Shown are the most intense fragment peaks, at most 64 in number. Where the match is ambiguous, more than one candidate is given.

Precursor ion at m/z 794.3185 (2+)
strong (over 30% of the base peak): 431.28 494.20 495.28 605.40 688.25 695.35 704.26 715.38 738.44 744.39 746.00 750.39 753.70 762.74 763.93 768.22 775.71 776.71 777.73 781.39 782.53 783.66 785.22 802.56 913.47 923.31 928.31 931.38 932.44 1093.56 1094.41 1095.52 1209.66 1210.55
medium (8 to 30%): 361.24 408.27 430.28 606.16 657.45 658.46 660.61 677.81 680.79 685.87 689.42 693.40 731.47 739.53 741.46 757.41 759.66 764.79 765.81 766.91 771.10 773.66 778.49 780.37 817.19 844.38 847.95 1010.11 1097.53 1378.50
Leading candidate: YGGTDYESGYNSM[Oxidation]K
ID confidence: 99%
Next best: none
Mass error: +1.9 ppm | Matched intensity: 25%
Marked peaks: 715.38 (y6), 802.56 (y7), 931.38 (y8), 1094.41 (y9), 1209.66 (y10), 605.40 (y10++), 494.20 (b5), 657.45 (b6), 1093.56 (b10), 361.24 (b4-H2O), 785.22 (parent-H2O++), 932.44 (y8 isotope), 1210.55 (y10 isotope)

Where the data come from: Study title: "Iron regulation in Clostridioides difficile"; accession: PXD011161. Sample from Clostridioides difficile 050-P50-2011. The sample: material: cells (cytoplasmic proteome); genotype: wild type; treatment: low iron; dose: 0.2 µM iron; time: exponential growth phase; medium: Clostridium difficile minimal medium (CDMM). Enzyme used for proteolysis: trypsin. Tandem mass spectra were obtained on LTQ Orbitrap Elite by means of CID fragmentation. Fragment masses are of low resolution, good to about 0.5 m/z.